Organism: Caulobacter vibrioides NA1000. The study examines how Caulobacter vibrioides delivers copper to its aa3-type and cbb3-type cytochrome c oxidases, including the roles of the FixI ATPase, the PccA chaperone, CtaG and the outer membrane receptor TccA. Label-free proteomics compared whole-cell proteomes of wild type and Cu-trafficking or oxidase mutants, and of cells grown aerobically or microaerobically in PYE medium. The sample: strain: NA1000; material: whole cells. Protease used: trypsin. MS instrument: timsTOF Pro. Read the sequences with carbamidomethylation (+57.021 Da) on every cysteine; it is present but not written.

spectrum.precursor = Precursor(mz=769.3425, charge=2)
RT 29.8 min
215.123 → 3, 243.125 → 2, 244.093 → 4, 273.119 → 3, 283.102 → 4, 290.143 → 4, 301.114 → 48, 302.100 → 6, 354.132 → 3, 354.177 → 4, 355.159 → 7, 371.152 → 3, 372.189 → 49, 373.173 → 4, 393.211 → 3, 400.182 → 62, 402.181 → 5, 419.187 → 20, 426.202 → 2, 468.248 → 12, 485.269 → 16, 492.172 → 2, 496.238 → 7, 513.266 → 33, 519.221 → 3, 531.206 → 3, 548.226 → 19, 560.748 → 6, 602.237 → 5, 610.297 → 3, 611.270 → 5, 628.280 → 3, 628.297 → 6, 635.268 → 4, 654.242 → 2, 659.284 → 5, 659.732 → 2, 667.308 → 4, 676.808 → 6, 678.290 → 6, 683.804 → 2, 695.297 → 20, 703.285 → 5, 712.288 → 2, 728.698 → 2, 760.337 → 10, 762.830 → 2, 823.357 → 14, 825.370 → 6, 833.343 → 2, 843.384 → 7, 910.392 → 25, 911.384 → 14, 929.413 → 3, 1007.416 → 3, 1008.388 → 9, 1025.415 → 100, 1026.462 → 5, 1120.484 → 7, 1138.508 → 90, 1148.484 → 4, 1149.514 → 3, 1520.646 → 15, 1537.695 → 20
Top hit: GENVIN(+0.98)SQFEEDR (99%)
PTMs: deamidation on N6
Monoisotopic mass: 1536.6692 Da
Matched intensity: 76%
Bond coverage: 9 of 12
Protein: Large ribosomal subunit protein bL9 (rplI, B8GVN4)
Location: 157-169
Peak labels: 290.14 is y2 | 419.19 is y3 | 548.23 is y4 | 695.30 is y5 | 823.36 is y6 | 910.39 is y7 | 1025.42 is y8 | 1138.51 is y9 | 301.11 is b3 | 400.18 is b4 | 513.27 is b5 | 628.30 is b6 | 843.38 is b8 | 531.21 is y4-NH3 | 1008.39 is y8-NH3 | 1120.48 is y9-H2O | 560.75 is y9-H2O(2+) | 667.31 is y11-H2O(2+) | 283.10 is b3-H2O | 496.24 is b5-NH3 | 611.27 is b6-NH3 | 825.37 is b8-H2O | 273.12 is a3 | 372.19 is a4 | 485.27 is a5 | 760.34 is p-H2O(2+) | 244.09 is internal EN